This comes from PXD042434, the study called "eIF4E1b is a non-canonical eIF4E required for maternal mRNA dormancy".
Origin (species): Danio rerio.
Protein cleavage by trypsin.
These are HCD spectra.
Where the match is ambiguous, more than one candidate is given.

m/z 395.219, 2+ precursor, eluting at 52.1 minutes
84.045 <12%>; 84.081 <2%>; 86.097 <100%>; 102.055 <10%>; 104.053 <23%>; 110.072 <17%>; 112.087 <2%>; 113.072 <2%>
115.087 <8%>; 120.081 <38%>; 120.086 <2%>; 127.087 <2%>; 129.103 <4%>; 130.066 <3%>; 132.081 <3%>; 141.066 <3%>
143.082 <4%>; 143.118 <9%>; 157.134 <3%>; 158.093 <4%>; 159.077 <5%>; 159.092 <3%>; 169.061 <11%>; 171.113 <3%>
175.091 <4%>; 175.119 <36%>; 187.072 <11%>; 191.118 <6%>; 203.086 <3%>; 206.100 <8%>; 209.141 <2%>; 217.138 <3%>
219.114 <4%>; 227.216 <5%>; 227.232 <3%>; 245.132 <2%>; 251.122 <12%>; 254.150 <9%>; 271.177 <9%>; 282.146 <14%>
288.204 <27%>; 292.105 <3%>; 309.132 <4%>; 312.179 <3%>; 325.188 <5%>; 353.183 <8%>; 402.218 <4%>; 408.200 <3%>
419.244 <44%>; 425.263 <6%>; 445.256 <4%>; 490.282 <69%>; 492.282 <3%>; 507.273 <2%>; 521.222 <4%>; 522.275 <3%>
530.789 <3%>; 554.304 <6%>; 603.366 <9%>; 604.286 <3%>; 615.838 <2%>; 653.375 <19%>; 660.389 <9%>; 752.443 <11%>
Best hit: EGLAMLR (confidence 99%)
Mods: none
Calculated mass: 788.4215 Da
Matched intensity: 65%
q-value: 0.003
Organism: Danio rerio
Order not fixed by the main ion series: none
Labelled peaks:
y1 175.12
y2 288.20
y3 419.24
y4 490.28
y5 603.37
y6 660.39
b2 187.07
y1-NH3 158.09
y2-NH3 271.18
y3-NH3 402.22
b2-H2O 169.06
b3-H2O 282.15
b4-H2O 353.18
a1 102.06
a2 159.08
GL-CO internal 143.12
GL internal 171.11
AM-CO internal 175.09
AM internal 203.09
ML-CO internal 217.14
ML internal 245.13
imm E-H2O 84.05
imm L/I 86.10
imm M 104.05
imm R-NH3 112.09